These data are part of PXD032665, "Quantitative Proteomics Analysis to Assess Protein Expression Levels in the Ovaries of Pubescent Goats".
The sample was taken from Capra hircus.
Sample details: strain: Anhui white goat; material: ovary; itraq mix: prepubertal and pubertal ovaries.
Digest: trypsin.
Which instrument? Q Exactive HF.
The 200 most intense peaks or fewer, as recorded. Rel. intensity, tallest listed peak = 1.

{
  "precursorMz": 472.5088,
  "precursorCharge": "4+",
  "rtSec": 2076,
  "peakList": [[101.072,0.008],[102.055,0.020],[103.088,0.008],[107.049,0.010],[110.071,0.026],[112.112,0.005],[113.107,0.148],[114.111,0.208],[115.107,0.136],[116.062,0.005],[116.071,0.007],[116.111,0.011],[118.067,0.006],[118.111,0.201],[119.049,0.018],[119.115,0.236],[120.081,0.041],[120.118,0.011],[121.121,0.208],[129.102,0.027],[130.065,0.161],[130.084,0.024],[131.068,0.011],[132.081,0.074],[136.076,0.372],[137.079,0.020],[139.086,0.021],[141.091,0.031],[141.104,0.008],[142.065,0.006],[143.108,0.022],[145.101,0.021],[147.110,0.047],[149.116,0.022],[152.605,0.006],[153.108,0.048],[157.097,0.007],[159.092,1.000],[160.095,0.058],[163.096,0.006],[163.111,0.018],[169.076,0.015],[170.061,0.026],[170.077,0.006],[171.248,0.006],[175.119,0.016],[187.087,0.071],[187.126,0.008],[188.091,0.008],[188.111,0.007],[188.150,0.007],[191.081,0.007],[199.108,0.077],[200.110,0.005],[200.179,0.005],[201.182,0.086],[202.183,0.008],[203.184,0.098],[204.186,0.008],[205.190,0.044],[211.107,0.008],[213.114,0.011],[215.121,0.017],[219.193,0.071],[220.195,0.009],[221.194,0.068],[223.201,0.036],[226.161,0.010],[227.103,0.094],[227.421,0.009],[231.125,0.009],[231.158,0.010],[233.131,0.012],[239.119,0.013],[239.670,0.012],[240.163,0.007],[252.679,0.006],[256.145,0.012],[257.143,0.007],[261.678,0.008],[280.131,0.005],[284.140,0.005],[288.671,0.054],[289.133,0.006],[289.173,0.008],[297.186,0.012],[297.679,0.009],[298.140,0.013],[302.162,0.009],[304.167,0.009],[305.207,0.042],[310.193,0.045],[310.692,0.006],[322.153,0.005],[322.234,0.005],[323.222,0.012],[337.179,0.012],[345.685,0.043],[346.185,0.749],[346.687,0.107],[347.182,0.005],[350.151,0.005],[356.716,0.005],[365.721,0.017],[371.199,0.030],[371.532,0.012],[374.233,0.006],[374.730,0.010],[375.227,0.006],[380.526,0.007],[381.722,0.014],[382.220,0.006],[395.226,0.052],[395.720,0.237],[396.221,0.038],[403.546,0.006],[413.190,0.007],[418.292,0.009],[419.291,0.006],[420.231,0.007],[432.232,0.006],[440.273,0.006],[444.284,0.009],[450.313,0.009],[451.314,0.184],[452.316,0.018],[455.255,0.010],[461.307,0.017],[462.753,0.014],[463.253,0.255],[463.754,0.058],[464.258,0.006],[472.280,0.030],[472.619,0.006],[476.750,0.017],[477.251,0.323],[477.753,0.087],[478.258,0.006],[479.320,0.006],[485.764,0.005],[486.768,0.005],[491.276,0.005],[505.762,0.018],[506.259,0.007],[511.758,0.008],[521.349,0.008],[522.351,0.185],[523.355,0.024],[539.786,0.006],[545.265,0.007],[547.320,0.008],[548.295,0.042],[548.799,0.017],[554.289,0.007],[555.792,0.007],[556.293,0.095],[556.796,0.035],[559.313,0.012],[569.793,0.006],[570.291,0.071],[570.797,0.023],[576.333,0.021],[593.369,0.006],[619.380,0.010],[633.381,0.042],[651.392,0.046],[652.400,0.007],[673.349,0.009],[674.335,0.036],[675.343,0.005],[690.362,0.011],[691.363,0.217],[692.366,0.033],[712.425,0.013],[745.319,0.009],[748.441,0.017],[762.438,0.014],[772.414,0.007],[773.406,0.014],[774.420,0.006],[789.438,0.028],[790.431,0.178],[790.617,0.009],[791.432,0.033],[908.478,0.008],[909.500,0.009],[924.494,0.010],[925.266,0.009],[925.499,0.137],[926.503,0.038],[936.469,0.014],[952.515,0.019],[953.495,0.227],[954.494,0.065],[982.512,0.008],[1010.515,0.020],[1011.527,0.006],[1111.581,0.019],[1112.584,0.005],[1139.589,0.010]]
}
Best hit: (itraq8)-RDDVYWPEAK(itraq8)
Confidence in the match: very high
Mods: an iTRAQ 8-plex tag on the N-terminus and an iTRAQ 8-plex tag on K10; Share of listed intensity explained: 70%; Backbone bonds with an ion: 9 of 9; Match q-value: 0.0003; Neutral mass: 1886.006 Da
Labelled peaks: 159.092 immonium W | 346.185 b_3^2 | 136.076 immonium Y | 477.251 b_5^2 | 395.720 b_4^2 | 119.115 reporter | 953.495 b_5 | 691.363 b_3 | 114.111 reporter | 121.121 reporter | 118.111 reporter | 522.351 y_2 | 451.314 y_1 | 790.431 b_4 | 113.107 reporter | 925.499 a_5 | 115.107 reporter | 346.687 b_3^2 13C | 227.103 internal PE | 477.753 b_5^2 13C | 199.108 internal PE-CO | 570.291 b_6^2 | 954.494 b_5 13C | 160.095 immonium W 13C | 288.671 b_2^2 | 651.392 y_3 | 633.381 y_3-H2O | 396.221 b_4^2 13C | 926.503 a_5 13C | 674.335 b_3-NH3 | 791.432 b_4 13C | 692.366 b_3 13C | 523.355 y_2 13C | 570.797 b_6^2 13C | 576.333 b_2 | 102.055 immonium E | 137.079 immonium Y 13C | 1111.581 a_6 | 452.316 y_1 13C | 748.441 y_4 | 365.721 y_4-H2O^2 | 461.307 b_1 | 762.438 a_4 | 936.469 b_5-NH3 | 773.406 b_4-NH3 | 298.140 internal PEA | 256.145 internal WP-CO | 337.179 b_3-H2O^2 | 559.313 b_2-NH3 | 120.118 reporter | 116.111 reporter | 374.730 y_4^2 | 1139.589 b_6 | 231.158 b_1^2 | 226.161 y_1^2 | 673.349 b_3-H2O | 261.678 y_2^2 | 289.173 b_2^2 13C | 772.414 b_4-H2O | 652.400 y_3 13C | 478.258 b_5^2 13C2 | 675.343 b_3-NH3 13C | 200.110 internal PE-CO 13C | 1112.584 a_6 13C | 284.140 internal WP